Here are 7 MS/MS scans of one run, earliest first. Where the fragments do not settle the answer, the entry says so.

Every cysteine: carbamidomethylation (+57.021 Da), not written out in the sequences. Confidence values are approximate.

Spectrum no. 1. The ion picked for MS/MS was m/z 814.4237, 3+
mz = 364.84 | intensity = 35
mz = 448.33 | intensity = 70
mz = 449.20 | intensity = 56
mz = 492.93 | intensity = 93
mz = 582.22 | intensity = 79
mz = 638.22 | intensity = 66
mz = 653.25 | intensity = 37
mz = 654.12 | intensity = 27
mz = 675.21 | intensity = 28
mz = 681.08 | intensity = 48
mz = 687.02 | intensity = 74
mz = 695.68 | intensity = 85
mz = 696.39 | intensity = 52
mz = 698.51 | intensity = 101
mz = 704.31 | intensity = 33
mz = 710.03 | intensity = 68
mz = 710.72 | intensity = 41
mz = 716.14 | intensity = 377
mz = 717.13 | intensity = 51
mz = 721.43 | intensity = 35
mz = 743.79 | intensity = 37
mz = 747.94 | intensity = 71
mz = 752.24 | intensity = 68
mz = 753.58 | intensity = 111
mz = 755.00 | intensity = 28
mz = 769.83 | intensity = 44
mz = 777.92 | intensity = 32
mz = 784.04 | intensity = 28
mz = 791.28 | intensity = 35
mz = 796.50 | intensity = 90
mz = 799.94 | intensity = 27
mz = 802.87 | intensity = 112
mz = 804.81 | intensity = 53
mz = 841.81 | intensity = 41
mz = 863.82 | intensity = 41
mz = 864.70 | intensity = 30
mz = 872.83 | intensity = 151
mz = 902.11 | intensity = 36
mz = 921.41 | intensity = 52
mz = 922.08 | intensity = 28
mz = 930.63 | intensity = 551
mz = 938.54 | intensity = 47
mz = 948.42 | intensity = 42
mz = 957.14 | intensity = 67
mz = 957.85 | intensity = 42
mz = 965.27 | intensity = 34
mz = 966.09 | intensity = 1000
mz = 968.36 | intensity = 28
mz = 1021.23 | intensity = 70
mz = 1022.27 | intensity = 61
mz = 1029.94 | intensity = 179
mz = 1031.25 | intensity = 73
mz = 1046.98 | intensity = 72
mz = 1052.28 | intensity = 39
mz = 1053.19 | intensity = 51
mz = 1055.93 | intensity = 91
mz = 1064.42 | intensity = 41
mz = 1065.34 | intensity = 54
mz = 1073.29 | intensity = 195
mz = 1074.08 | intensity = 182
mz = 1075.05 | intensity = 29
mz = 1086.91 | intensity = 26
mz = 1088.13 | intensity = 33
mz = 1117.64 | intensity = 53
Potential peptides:
  (pyro)-QAISQADQLIDETKNSVEKVNK	0.90
Theoretical neutral mass: 2440.2445 Da
Identified fragments:
b6 582.22
y12²⁺ 695.68
y6-H2O 698.51
y19³⁺ or y6 716.14
y15²⁺ 872.83
y16²⁺ 930.63
b9 938.54
y17²⁺ 966.09
y18²⁺ 1029.94
y19²⁺ 1073.29

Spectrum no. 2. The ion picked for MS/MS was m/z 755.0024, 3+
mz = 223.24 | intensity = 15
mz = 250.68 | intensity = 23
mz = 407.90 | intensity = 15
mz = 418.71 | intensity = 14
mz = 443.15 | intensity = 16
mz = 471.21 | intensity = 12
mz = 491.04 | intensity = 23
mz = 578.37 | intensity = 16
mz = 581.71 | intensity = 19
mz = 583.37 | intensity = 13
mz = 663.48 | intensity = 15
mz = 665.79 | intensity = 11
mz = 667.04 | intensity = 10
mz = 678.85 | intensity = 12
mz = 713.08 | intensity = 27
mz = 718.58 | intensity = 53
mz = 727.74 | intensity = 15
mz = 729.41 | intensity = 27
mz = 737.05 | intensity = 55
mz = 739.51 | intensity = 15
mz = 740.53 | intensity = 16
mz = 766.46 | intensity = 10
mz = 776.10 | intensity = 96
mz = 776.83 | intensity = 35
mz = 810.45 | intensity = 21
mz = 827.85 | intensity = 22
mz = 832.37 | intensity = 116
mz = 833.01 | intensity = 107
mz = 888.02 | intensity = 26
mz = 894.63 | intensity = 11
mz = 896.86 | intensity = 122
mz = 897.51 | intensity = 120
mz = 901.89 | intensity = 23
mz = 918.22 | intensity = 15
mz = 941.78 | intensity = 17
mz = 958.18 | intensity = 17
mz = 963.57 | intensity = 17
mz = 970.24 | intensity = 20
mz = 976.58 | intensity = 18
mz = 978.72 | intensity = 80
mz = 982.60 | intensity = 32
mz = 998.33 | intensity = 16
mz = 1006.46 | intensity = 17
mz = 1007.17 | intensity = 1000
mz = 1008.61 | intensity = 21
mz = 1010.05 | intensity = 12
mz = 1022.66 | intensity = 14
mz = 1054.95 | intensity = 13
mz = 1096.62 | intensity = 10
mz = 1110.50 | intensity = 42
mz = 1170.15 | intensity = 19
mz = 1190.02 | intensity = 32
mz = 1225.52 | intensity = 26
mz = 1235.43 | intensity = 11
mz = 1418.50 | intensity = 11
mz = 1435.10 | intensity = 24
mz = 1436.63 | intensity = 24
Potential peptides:
  SYGYELDPELDEFYTEHR	0.90
Theoretical neutral mass: 2261.9753 Da
Identified fragments:
b2 250.68
y7²⁺ 491.04
b6 713.08
y11²⁺ 718.58
y12²⁺ 776.10
b7 827.85
y13²⁺ 832.37
y14²⁺ 896.86
y15²⁺ 978.72
y16²⁺ 1007.17

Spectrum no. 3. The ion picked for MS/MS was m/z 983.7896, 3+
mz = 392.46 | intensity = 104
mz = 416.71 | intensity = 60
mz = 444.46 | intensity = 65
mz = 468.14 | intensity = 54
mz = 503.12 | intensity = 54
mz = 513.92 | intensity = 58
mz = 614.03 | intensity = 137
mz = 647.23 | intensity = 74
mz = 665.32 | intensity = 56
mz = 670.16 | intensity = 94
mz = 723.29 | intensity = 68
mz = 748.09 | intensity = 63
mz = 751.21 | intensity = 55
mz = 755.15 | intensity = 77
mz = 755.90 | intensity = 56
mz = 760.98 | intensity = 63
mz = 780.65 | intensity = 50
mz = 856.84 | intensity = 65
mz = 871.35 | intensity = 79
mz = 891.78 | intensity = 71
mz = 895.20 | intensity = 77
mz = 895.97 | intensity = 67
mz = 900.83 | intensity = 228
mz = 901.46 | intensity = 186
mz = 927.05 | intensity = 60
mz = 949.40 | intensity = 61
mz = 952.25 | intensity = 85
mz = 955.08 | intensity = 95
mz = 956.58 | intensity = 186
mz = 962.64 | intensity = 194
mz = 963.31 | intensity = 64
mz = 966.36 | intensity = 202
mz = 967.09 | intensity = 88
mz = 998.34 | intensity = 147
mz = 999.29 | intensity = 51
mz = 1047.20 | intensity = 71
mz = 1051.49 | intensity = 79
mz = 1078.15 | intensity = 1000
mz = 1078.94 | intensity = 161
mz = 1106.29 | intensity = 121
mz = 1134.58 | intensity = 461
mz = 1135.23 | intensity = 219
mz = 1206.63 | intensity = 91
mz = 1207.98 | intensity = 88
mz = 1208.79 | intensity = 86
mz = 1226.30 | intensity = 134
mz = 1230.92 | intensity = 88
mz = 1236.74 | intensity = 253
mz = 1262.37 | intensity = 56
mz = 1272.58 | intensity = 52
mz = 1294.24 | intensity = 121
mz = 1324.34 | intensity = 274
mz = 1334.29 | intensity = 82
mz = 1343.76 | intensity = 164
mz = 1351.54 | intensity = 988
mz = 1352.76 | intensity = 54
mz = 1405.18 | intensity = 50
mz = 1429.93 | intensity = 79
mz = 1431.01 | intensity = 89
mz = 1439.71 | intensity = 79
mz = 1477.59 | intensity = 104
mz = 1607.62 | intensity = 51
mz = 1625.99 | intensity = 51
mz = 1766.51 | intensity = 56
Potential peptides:
  TFDNGM(ox)ICASEQAAIVDSEIYDEVKK	0.90
Theoretical neutral mass: 2948.3420 Da
Identified fragments:
b6-NH3 665.32
y13²⁺ 755.15
y24³⁺ 901.46
b18-H2O²⁺ or b8 955.08
y17²⁺ 962.64
y18²⁺ or a9 998.34
y19²⁺ 1078.15
y20²⁺ 1134.58
y21²⁺ 1207.98
y22²⁺ 1236.74
y24²⁺ 1351.54
b15-H2O 1607.62

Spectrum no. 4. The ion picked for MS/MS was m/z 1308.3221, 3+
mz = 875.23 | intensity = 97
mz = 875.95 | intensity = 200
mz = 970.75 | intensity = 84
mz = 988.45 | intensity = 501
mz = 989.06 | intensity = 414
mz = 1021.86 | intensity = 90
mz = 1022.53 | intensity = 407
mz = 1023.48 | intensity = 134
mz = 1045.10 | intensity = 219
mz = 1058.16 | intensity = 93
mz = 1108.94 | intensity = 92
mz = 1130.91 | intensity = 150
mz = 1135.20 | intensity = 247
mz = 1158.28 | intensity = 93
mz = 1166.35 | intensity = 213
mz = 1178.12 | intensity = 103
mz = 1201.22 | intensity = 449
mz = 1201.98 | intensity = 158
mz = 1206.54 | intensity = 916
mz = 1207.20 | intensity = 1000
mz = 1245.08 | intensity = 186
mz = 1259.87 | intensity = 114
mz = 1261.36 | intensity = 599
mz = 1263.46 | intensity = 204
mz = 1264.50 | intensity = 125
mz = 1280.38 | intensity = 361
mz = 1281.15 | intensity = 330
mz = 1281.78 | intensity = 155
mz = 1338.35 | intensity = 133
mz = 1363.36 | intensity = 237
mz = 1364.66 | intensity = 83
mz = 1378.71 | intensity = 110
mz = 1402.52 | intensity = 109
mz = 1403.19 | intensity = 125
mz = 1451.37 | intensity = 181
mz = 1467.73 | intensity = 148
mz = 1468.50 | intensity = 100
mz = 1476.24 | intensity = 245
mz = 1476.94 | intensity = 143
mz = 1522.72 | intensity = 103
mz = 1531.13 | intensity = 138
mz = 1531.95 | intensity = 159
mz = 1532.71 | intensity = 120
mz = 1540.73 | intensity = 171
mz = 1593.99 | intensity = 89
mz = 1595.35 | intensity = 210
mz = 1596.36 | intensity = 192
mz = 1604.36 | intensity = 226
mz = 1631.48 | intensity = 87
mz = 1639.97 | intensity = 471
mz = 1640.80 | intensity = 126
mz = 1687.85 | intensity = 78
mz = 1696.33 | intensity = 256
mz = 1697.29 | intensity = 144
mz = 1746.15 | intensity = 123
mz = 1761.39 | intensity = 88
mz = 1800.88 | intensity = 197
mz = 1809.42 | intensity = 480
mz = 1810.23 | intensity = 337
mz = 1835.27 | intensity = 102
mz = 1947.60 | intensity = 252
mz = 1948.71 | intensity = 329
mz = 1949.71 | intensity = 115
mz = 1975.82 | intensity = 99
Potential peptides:
  AAYPELAQQFEDASANKLPEGWQDKLPTYEVGSAAK	0.99
Theoretical neutral mass: 3921.9061 Da
Identified fragments:
y16²⁺ 875.23
y18²⁺ 988.45
y10 or b19²⁺ 1022.53
y19²⁺ 1045.10
y20²⁺ 1108.94
y11 1135.20
y21²⁺ 1166.35
y22²⁺ 1201.22
y33³⁺ 1206.54
y23²⁺ 1245.08
y12 1263.46
y12 M+1 1264.50
y24²⁺ 1280.38
y25²⁺ 1338.35
b12 1363.36
y13 1378.71
y26²⁺ 1402.52
b26²⁺ 1451.37
y27²⁺ 1476.24
y29²⁺ 1604.36
b29²⁺ 1631.48
y30²⁺ 1639.97
y31²⁺ or b30²⁺ 1696.33
b31²⁺ 1746.15
y33²⁺ 1809.42
b18 1947.60
b18 M+1 1948.71
y18 1975.82

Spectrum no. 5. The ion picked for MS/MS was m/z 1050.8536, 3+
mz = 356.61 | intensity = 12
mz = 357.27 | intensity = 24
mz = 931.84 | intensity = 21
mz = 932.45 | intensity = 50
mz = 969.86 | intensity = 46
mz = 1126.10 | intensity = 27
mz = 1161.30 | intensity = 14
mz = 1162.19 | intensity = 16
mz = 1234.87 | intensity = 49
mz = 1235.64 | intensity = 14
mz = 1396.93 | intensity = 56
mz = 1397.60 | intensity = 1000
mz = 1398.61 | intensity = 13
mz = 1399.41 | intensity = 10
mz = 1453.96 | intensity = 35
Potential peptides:
  NEIPEVFAGDIAAAVGLKDTTTGDTLCDEK	0.60
Identified fragments:
b3 357.27
y27³⁺ 932.45
y28³⁺ 969.86
y22²⁺ 1126.10
y27²⁺ 1397.60

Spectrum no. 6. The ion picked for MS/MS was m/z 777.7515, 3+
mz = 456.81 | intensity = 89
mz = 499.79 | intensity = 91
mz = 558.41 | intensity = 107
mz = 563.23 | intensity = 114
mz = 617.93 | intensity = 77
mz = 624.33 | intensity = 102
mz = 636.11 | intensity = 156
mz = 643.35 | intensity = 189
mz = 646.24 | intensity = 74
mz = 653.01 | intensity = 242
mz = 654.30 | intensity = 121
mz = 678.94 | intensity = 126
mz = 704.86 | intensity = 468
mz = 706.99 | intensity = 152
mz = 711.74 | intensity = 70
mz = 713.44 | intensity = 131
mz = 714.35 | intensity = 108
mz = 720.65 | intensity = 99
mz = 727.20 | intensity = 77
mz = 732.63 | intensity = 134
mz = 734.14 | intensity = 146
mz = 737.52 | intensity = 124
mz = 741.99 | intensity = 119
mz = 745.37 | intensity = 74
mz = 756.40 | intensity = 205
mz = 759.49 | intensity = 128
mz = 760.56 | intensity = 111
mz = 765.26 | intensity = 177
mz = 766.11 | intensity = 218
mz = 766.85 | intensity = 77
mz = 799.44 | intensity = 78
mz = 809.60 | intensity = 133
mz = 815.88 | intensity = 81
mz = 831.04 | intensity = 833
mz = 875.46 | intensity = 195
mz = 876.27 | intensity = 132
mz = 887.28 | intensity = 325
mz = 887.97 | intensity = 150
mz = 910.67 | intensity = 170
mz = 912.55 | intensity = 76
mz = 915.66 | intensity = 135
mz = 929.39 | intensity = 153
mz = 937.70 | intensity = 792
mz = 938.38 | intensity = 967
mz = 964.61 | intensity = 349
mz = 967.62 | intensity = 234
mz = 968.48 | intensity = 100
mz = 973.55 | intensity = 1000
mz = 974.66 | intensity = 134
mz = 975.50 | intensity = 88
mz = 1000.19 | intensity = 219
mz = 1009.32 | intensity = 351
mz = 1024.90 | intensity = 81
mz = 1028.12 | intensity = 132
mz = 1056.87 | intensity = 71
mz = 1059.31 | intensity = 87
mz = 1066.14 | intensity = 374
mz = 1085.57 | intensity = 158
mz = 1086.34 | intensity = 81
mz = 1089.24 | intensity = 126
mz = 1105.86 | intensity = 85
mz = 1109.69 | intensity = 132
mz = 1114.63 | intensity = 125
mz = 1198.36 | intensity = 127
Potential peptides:
  LSNAATIDQLGSDLAKGLLM(ox)GAR	0.98
Theoretical neutral mass: 2330.2264 Da
Identified fragments:
b6 558.41
y5 563.23
y12²⁺ 624.33
y13²⁺ 653.01
b7-NH3 654.30
y16²⁺ 831.04
y17²⁺ 887.28
y18²⁺ 938.38
y19²⁺ 973.55
y20²⁺ 1009.32
y21²⁺ 1066.14
y22²⁺ 1109.69

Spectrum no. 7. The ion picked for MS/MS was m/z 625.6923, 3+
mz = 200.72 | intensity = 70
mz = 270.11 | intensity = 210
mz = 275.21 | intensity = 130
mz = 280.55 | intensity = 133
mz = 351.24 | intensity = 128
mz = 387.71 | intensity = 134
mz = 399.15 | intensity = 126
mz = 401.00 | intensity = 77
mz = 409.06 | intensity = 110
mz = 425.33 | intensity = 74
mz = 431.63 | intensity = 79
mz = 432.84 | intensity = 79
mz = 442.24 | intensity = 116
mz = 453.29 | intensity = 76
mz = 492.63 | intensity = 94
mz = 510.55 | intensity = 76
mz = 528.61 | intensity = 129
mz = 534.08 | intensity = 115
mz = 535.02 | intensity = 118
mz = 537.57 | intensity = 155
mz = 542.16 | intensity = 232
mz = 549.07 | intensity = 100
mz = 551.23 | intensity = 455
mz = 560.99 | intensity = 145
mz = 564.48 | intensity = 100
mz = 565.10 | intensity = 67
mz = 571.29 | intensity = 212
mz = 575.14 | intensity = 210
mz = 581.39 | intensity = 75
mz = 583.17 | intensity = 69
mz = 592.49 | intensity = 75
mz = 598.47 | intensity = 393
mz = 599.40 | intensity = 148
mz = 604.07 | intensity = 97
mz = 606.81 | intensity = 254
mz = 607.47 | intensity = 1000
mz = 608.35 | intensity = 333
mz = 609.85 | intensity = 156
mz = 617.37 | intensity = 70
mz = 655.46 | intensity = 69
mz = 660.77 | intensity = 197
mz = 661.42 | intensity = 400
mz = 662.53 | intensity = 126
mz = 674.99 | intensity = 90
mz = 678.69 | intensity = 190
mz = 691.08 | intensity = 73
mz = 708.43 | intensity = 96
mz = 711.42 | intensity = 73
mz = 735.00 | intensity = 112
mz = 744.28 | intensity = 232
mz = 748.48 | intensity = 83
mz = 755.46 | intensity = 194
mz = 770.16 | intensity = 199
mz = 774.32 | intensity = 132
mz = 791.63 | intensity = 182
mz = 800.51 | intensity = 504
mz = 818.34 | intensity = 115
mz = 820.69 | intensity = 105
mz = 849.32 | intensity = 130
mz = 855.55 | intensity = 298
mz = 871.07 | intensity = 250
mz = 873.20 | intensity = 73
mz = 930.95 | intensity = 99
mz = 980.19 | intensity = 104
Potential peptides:
  AYTAQIAVLAVLSDALGAK	0.99
Theoretical neutral mass: 1874.0513 Da
Identified fragments:
y3 275.21
y5-NH3 442.24
b11²⁺ 551.23
y7 661.42
y7 M+1 662.53
y15²⁺ 735.00
b15²⁺ 744.28
y8 774.32
b8-H2O or b16²⁺ 800.51
b8 818.34
b17-H2O²⁺ or y17²⁺ 820.69

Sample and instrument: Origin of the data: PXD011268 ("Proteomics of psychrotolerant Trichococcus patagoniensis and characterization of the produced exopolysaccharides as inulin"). The sample was prepared from Trichococcus patagoniensis. Cleaved with trypsin. Acquisition: CID on LTQ Orbitrap. Fragment masses are of low resolution, good to about 0.5 m/z.